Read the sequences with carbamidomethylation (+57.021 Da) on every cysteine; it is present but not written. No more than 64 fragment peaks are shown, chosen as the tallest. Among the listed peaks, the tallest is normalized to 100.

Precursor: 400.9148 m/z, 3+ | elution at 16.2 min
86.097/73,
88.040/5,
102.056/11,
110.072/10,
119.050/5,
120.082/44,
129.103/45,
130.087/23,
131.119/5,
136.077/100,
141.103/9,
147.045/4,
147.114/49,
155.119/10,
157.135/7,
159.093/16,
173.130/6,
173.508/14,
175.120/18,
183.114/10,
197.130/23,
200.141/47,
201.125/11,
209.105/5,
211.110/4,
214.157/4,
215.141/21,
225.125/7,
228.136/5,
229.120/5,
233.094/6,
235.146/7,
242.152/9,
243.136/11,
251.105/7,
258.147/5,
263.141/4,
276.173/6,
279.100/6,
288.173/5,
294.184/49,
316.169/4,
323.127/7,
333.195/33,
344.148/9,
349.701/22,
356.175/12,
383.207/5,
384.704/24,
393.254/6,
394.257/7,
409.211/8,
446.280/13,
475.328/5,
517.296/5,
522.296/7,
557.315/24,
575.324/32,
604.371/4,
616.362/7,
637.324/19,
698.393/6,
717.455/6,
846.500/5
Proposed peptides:
#1 IQIELESLKK 99%
Formula: C54H97N13O17
Error: +8.3 ppm
Cleavages seen: 6 of 9
Stretches of unproven order: I1-Q2, S7-K9
Fragment matches:
immonium L/I 86.097
immonium E 102.056
y1-H2O 129.103
y1-NH3 130.087
y1 147.114
a2 214.157
b2-NH3 225.125
b2 242.152
y4 475.328
y5 604.371
y6 717.455
y7 846.500

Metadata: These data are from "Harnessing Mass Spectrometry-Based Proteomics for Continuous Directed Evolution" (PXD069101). Sample: Saccharomyces cerevisiae. Proteolysis was carried out with trypsin. Which fragmentation method? HCD.